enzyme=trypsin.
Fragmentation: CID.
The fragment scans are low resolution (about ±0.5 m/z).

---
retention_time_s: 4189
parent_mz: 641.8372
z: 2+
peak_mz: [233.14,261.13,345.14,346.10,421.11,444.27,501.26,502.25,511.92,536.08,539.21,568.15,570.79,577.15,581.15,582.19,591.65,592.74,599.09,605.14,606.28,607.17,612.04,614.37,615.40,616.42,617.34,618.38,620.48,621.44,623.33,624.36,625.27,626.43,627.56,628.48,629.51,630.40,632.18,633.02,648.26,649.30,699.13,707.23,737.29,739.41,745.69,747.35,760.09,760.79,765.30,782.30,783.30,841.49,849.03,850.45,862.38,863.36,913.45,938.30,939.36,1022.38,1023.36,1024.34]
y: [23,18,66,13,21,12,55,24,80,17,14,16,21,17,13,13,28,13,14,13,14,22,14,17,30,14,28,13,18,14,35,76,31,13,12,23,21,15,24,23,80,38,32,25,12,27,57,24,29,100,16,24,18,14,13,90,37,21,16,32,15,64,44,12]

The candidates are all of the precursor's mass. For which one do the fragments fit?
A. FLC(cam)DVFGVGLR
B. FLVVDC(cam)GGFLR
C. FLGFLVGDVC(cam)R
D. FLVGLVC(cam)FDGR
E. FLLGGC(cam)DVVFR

A (FLC(cam)DVFGVGLR). Totals of matched b and y ions: 14 for A, 4 for B, 6 for C, 5 for D and 7 for E.

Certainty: high
Assignments: 233.14 [a2], 261.13 [b2], 345.14 [y3], 421.11 [b3], 444.27 [y4], 501.26 [y5], 502.25 [y5 13C], 511.92 [y9 2+], 536.08 [b4], 607.17 [a5], 648.26 [y6], 649.30 [y6 13C], 747.35 [y7], 782.30 [b6], 862.38 [y8], 863.36 [y8 13C], 938.30 [b8], 939.36 [b8 13C], 1022.38 [y9], 1023.36 [y9 13C]